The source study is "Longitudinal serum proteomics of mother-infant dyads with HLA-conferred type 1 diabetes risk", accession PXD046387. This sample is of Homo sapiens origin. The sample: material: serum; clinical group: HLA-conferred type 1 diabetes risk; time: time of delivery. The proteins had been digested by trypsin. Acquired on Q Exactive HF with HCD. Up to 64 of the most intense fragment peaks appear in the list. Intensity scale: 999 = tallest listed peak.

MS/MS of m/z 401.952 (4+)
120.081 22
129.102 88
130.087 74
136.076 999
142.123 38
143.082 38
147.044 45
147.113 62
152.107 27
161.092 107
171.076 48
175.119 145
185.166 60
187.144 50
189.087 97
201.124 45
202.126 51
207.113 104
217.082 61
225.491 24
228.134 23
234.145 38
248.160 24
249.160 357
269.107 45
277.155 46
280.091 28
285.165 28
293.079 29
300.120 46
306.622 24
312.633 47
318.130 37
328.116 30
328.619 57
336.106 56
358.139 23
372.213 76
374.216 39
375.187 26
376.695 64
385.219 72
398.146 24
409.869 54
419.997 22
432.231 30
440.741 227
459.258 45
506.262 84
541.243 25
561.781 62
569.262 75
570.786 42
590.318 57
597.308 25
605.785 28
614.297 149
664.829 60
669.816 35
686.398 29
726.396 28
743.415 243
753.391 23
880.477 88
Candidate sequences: {"YLTSEMHGARPGASK": "secure, 99%"}
Modifications: none
Molecular formula: C68H109N21O22S
Theoretical neutral mass: 1603.7777 Da
Organism: Homo sapiens
Peak assignments:
147.113 y1
234.145 y2
459.258 y5
686.398 y7
743.415 y8
372.213 y8 2+
880.477 y9
440.741 y9 2+
506.262 y10 2+
570.786 y11 2+
614.297 y12 2+
409.869 y12 3+
664.829 y13 2+
277.155 b2
129.102 y1-H2O
130.087 y1-NH3
726.396 y8-NH3
432.231 y9-NH3 2+
561.781 y11-H2O 2+
605.785 y12-NH3 2+
249.160 a2
161.092 internal-TS-CO
171.076 internal-TS-H2O
189.087 internal-TS
217.082 internal-SE
269.107 internal-MH
285.165 internal-GAR
300.120 internal-TSE-H2O
318.130 internal-TSE
136.076 imm Y